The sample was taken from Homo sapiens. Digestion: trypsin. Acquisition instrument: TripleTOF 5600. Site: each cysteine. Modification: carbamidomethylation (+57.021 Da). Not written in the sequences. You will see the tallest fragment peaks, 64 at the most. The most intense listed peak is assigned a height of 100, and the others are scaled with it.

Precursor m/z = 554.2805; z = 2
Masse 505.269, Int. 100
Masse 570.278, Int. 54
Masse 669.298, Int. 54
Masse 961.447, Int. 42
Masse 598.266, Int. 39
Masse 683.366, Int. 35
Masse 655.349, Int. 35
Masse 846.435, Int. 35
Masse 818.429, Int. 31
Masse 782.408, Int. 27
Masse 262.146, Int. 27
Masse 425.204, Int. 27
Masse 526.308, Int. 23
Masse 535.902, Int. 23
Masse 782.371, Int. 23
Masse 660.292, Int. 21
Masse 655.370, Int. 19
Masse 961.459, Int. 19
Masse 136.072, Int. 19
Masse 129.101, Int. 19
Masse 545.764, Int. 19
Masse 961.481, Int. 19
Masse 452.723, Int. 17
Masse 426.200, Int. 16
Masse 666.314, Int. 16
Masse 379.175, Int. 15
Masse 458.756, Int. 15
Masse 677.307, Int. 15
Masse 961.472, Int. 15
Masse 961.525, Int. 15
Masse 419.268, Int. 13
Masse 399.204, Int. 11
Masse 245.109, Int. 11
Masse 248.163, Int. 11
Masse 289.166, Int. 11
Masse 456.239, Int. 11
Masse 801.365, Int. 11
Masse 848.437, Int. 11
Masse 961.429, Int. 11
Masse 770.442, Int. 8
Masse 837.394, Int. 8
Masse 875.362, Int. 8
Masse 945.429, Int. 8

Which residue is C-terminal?
Lysine [K].

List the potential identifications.
RNQGNLYDK, very high

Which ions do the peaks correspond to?
m/z 570.28: b5
m/z 961.45: b8
m/z 683.37: b6
m/z 846.44: b7
m/z 818.43: a7
m/z 425.20: y3
m/z 655.37: a6
m/z 545.76: precursor-17(2+)
m/z 399.20: b3
m/z 245.11: y2-17
m/z 456.24: b4
m/z 837.39: y7

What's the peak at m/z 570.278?
The peak at m/z 570.278 is b5: the first 5 residues (RNQGN), charge 1+.

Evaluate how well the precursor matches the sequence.
The deviation from the calculated m/z of 554.2807 is -0.4 ppm.

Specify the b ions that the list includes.
b3, b4, b5, b6, b7 and b8.

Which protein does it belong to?
Dolichyl-diphosphooligosaccharide--protein glycosyltransferase subunit STT3B (STT3B, Q8TCJ2), residues 505 to 513.